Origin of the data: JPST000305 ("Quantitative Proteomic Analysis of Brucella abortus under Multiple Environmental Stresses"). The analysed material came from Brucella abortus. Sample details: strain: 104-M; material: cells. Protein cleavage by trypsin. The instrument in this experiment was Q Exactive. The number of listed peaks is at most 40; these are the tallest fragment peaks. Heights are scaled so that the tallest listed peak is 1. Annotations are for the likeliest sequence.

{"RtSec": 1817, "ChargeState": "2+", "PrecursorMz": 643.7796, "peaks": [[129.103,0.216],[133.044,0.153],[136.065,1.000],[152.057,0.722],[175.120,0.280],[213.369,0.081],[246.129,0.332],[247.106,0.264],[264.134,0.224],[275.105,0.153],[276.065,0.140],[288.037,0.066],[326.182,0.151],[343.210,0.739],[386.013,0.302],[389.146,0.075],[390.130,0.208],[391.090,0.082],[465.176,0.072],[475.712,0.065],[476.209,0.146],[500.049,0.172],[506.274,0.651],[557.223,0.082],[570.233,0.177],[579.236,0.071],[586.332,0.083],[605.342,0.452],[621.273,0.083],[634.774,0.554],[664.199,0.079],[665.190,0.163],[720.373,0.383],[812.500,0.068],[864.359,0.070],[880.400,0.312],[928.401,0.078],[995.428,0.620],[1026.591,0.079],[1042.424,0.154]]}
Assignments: imm. C(cam) = 133.044 | y1 = 175.120 | a2 = 264.134 | b2-NH3 = 275.105 | DC(cam) internal = 276.065 | y3-NH3 = 326.182 | y3 = 343.210 | b3-H2O = 389.146 | b3-NH3 = 390.130 | DC(cam)D internal = 391.090 | y4 = 506.274 | y5 = 605.342 | parent-H2O^2 = 634.774 | b5-H2O = 664.199 | b5-NH3 = 665.190 | y6 = 720.373 | y7 = 880.400 | y8 = 995.428
Putative IDs:
  QYDC(cam)DVYPAR - 99%
Chemical formula: C55H79N15O19S; Theoretical neutral mass: 1285.5397 Da; Precursor error: +3.8 ppm; Matched intensity: 55%; Protein match: Lipid A biosynthesis lauroyl acyltransferase, hypothetical (BruAb1_0863, Q57DQ5); Protein positions: 240-249; Measured neutral mass: 1285.545 Da; Residues the ladder does not order: Q1-Y2, P8-A9